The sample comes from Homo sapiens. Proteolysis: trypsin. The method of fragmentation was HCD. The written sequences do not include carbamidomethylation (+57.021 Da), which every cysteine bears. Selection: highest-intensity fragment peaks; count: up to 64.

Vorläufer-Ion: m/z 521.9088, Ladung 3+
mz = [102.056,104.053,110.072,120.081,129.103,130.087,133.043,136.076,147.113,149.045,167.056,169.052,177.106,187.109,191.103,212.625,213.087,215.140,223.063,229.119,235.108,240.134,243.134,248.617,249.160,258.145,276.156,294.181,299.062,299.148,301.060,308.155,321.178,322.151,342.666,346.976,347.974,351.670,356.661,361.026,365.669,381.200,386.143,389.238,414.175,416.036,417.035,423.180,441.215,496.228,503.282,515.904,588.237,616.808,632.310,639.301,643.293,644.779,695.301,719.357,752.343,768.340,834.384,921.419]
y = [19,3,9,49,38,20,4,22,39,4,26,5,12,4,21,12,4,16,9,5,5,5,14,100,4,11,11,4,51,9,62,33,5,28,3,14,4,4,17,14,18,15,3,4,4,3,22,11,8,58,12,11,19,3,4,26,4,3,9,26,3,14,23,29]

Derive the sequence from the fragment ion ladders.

A precursor at m/z 521.9088 with charge 3+ means a neutral mass of 1562.705 Da.

For the y series, read from the C-terminus and start from water plus a proton (19.018):
y1 147.113: +128.095 = K
y2 276.156: +129.043 = E
y3 389.238: +113.082 = L/I
y4 503.282: +114.044 = N
y6 719.357: +216.075 = a mass that would fit D + T, or E + S
y7 834.384: +115.027 = possibly D
y8 921.419: +87.035 = S
What is left from the last y ion to MH+: 642.29 = an unread stretch

b series, read from the N-terminus, beginning at a proton (1.007):
b? 381.200: +380.193 = an unread stretch
b? 496.228: +115.028 = D
b? 643.293: +147.065 = F

These singly charged ions give only part of the sequence: (380.193 Da)DFS(115.027 Da)(216.075 Da)NLEK. Leu and Ile weigh the same, so both are written L.

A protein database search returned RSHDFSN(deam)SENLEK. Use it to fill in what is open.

380.193 = RSH (calculated 380.192)
115.027 = N(deam) (calculated 115.027)
216.075 = SE (calculated 216.075)
Calculated mass 1562.696 Da; observed 1562.705 Da.

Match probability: 99%
Ion assignments: 102.056: Imm-E | 110.072: Imm-H | 120.081: Imm-F | 129.103: y1-H2O | 130.087: y1-NH3 | 147.113: y1 | 191.103: b3^2 | 215.140: internal-LE-CO | 235.108: internal-FS | 243.134: internal-LE | 248.617: b4^2 | 258.145: y2-H2O | 276.156: y2 | 308.155: y5-NH3^2 | 322.151: b5^2 | 351.670: y6-NH3^2 | 356.661: b6-H2O^2 | 365.669: b6^2 | 381.200: b3 | 389.238: y3 | 414.175: b7-H2O^2 | 423.180: b7^2 | 496.228: b4 | 503.282: y4 | 515.904: parent-H2O^3 | 588.237: b10^2 | 643.293: b5 | 644.779: b11^2 | 695.301: y12-H2O^2 | 719.357: y6 | 834.384: y7 | 921.419: y8